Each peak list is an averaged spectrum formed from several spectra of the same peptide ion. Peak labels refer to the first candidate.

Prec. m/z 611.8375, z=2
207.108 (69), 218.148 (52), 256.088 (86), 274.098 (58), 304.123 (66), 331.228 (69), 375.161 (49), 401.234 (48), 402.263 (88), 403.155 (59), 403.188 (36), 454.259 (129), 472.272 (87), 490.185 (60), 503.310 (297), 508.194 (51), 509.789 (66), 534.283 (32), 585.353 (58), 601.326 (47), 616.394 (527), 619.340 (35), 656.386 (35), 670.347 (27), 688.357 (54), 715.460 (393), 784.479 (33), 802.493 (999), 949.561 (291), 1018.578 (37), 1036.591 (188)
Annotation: 218.15 -> y(2) +AK, 331.23 -> y(3) +I, 402.26 -> y(4) +A, 503.31 -> y(5) +T, 616.39 -> y(6) +L, 715.46 -> y(7) +V, 802.49 -> y(8) +S, 949.56 -> y(9) +F, 1036.59 -> y(10) +S, 274.10 -> b(3) +DAS, 508.19 -> b(5) +FS, 784.48 -> y(8)-H2O, 1018.58 -> y(10)-H2O, 509.79 -> y(10)-H2O++, 256.09 -> b(3)-H2O, 403.16 -> b(4)-H2O, 490.19 -> b(5)-H2O, 401.23 -> int SVLT
Candidates, best first: {"DASFSVLTAIAK": "99%"}
Mods: none
Chemical formula: C55H91N13O18
Calculated monoisotopic mass: 1221.6605 Da
Explained intensity: 82%
Cleavages seen: 9 of 11
Stretches of unproven order: D1-A2, A11-K12

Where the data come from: This sample is of Zea mays origin. The experiment used CID for fragmentation.